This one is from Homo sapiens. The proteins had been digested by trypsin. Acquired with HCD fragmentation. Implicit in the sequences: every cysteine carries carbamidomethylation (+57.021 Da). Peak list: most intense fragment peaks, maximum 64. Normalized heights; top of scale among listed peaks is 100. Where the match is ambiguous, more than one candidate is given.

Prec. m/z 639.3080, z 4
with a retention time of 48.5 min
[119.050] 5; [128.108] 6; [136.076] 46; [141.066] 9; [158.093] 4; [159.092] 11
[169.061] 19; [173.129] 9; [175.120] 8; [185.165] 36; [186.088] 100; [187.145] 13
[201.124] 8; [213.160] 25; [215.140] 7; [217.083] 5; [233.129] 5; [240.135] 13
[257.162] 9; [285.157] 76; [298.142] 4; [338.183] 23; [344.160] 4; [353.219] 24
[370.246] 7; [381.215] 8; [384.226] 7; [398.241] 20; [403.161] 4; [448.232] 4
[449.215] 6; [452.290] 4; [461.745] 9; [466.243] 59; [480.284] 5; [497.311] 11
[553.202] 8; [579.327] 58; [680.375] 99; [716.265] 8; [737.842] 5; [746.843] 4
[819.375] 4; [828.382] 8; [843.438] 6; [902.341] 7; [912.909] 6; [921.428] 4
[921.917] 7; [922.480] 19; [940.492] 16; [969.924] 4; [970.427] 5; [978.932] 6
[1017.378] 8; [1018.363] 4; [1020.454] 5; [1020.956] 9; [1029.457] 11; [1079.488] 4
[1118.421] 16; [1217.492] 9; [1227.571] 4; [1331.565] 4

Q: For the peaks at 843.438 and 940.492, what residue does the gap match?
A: The residue matching the gap of 97.054 is proline (P), residue mass 97.053.

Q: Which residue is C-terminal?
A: R, that is, arginine.

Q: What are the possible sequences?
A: ANVIVTDWYGAHGDDPYTLQYR
Chance of being right: 99%

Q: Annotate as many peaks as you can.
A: 175.120 -> y1, 338.183 -> y2, 466.243 -> y3, 579.327 -> y4, 680.375 -> y5, 843.438 -> y6, 940.492 -> y7, 1227.571 -> y10, 746.843 -> y13++, 828.382 -> y14++, 978.932 -> y16++, 1029.457 -> y17++, 186.088 -> b2, 285.157 -> b3, 398.241 -> b4, 497.311 -> b5, 448.232 -> y3-H2O, 449.215 -> y3-NH3, 922.480 -> y7-H2O, 461.745 -> y7-H2O++, 737.842 -> y13-H2O++, 819.375 -> y14-H2O++, 912.909 -> y15-NH3++, 969.924 -> y16-H2O++, 970.427 -> y16-NH3++, 1020.454 -> y17-H2O++, 169.061 -> b2-NH3, 381.215 -> b4-NH3, 480.284 -> b5-NH3, 158.093 -> a2, 257.162 -> a3, 370.246 -> a4, 173.129 -> internal-VT-CO, 185.165 -> internal-VI-CO, 187.145 -> internal-TL-CO, 201.124 -> internal-VT, 213.160 -> internal-VI, 215.140 -> internal-TL, 217.083 -> internal-TD, 403.161 -> internal-TDW, 136.076 -> immonium Y, 159.092 -> immonium W, 1020.956 -> y17-H2O++ M+1